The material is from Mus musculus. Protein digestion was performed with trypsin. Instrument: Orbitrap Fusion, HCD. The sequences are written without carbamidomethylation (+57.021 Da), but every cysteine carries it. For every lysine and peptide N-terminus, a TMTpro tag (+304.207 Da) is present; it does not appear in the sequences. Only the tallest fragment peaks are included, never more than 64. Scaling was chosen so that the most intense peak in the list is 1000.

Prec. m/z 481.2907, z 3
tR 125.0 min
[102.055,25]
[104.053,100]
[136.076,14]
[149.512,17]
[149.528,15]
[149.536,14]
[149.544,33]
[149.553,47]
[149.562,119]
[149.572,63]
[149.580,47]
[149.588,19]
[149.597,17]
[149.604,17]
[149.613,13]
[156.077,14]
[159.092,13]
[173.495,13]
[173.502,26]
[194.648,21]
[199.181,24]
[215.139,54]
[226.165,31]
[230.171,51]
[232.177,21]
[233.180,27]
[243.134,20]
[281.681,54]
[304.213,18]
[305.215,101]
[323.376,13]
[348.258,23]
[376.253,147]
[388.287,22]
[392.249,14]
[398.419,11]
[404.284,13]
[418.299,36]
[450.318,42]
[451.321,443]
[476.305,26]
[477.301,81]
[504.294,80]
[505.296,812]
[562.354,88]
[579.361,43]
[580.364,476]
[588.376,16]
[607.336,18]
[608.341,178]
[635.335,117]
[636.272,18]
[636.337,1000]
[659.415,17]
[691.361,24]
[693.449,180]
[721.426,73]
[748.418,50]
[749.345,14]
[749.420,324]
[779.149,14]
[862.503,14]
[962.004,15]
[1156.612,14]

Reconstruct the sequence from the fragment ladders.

For the precursor at m/z 481.2907 in charge state 3+, the neutral mass is 1440.850 Da.

y series, read from the C-terminus, starting from water plus a proton (19.018):
y1 451.321: +432.303 = K(+304.21)
y2 580.364: +129.043 = E
y3 693.449: +113.085 = L/I
Going from the last y ion to the whole peptide (MH+): 748.41 = a gap (residues unknown)

b series (read from the N-terminus; start 1.007, a proton):
b1 376.253: +375.246 = A with the terminal +304.21
b2 505.296: +129.043 = E
b3 636.337: +131.041 = M
b4 749.420: +113.083 = L/I
b5 862.503: +113.083 = L/I
From the end of the b ladder to the whole peptide (MH+, less water): 561.34 = a mass that would fit E + K(+304.21)

So the match is AEMIIEK, and its mass works out to 1440.851 Da. The ladders do not distinguish L from I.

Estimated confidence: 0.98
Ion assignments: 451.32 y1; 226.17 y1++; 580.36 y2; 693.45 y3; 376.25 b1; 505.30 b2; 636.34 b3; 749.42 b4; 862.50 b5; 562.35 y2-H2O; 281.68 y2-H2O++; 348.26 a1; 477.30 a2; 608.34 a3; 721.43 a4; 215.14 IE-CO internal; 243.13 IE internal; 102.06 immonium E; 104.05 immonium M; 305.22 cleaved tag